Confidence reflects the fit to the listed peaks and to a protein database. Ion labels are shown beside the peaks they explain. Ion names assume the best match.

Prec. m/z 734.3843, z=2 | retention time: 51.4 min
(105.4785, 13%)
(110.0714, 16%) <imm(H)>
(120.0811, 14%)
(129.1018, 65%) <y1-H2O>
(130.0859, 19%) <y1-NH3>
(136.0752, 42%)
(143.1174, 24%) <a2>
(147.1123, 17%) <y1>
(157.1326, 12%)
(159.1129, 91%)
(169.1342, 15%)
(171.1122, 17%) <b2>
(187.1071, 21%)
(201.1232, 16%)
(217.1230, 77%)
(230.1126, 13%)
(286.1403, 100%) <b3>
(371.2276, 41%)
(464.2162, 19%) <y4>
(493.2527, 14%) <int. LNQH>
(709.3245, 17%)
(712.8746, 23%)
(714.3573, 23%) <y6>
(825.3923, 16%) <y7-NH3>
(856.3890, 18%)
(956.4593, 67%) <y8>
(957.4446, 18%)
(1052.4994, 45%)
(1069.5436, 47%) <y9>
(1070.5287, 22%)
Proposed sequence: VADILNQHLGMEK
Confidence: 99%
Modifications: none
Precursor error: -0.8 ppm
Share of listed intensity explained: 47%
Bonds covered: 7 of 12
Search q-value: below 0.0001
Taxon: Streptococcus mutans
Order not shown by the fragments: V1-A2, N6-Q7, H8-L9, G10-E12

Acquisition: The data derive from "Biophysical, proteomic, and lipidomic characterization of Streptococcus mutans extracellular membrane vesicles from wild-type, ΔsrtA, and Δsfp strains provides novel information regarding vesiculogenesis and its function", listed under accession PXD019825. Sample organism: Streptococcus mutans serotype C. Bligh and Dyer protein extraction, trypsin/Lys-C digestion, nanoLC on C18 with a 260 min gradient, Q Exactive HF Orbitrap, label-free, data-dependent acquisition. For digestion, trypsin was used. The experiment used Q Exactive HF as its mass spectrometer.